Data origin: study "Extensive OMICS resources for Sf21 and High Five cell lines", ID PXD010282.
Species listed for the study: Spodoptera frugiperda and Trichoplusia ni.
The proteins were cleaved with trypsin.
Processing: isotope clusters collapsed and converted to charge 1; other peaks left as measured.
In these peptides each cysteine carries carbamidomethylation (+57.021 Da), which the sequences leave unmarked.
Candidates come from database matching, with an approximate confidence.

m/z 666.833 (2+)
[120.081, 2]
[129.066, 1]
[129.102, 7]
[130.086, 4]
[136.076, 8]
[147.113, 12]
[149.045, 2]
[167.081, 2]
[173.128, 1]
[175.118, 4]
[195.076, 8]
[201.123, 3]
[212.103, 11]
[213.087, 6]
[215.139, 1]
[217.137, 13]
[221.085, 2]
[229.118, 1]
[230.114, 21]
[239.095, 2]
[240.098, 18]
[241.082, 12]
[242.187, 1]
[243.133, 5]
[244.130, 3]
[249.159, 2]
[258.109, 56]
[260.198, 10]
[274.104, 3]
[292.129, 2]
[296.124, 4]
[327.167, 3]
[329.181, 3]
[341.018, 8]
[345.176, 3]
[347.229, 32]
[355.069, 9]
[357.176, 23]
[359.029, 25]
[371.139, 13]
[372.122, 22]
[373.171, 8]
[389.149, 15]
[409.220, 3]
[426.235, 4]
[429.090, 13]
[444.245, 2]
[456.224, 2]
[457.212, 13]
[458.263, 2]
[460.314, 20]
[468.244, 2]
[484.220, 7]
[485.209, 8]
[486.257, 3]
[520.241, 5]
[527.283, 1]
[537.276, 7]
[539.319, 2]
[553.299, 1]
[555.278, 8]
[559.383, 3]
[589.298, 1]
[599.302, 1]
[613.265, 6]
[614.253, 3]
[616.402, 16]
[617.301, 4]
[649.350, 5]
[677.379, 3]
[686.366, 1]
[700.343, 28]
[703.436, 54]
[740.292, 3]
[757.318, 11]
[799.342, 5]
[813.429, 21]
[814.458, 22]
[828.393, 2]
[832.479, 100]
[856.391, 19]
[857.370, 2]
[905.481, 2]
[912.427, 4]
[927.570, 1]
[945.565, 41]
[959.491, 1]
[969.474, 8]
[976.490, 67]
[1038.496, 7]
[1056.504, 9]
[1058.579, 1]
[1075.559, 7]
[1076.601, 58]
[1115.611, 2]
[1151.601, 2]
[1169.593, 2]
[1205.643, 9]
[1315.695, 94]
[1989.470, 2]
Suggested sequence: (+43.01)-DVVYLYQFSR (55%) / anything else (45%)
Neutral mass: 1331.651 Da
Explained peaks:
m/z 120.081: F immonium
m/z 136.076: Y immonium
m/z 175.118: y1
m/z 230.114: a2
m/z 240.098: b2-H2O
m/z 258.109: b2
m/z 329.181: a3
m/z 357.176: b3
m/z 409.220: y3
m/z 520.241: b4
m/z 537.276: y4
m/z 700.343: y5
m/z 813.429: y6
m/z 976.490: y7
m/z 1075.559: y8